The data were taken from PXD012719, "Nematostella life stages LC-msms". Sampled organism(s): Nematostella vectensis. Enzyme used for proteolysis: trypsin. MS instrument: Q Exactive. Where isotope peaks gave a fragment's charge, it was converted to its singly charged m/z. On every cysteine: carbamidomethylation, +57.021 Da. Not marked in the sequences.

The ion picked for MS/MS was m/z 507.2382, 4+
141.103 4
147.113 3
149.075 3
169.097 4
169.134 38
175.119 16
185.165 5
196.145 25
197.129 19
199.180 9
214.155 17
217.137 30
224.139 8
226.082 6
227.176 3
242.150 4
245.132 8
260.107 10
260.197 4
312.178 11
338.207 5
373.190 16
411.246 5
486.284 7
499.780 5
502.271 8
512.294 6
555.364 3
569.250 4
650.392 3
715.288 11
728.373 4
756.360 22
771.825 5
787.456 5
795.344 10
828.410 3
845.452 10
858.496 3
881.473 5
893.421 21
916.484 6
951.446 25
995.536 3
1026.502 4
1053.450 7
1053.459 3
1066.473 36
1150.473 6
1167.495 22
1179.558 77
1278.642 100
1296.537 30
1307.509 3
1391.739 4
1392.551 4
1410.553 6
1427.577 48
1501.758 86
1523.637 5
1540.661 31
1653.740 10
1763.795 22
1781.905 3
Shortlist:
- IMQILMENCHDETVHR - 0.99
Modifications: only the fixed ones
Precursor mass error: +0.3 ppm
Explained intensity: 35%
From protein: Importin N-terminal domain-containing protein (NEMVEDRAFT_v1g182805, A7RWP4)
Organism: Nematostella vectensis
Residues whose order the peaks leave open: I1-M2, D11-E12
Interpreted peaks: 175.119 is y1, 312.178 is y2, 411.246 is y3, 512.294 is y4, 756.360 is y6, 893.421 is y7, 1053.450 is y8, 1167.495 is y9, 1296.537 is y10, 1427.577 is y11, 1540.661 is y12, 1653.740 is y13, 245.132 is b2, 373.190 is b3, 1150.473 is y9-NH3, 1410.553 is y11-NH3, 1523.637 is y12-NH3, 1763.795 is y14-H2O, 217.137 is a2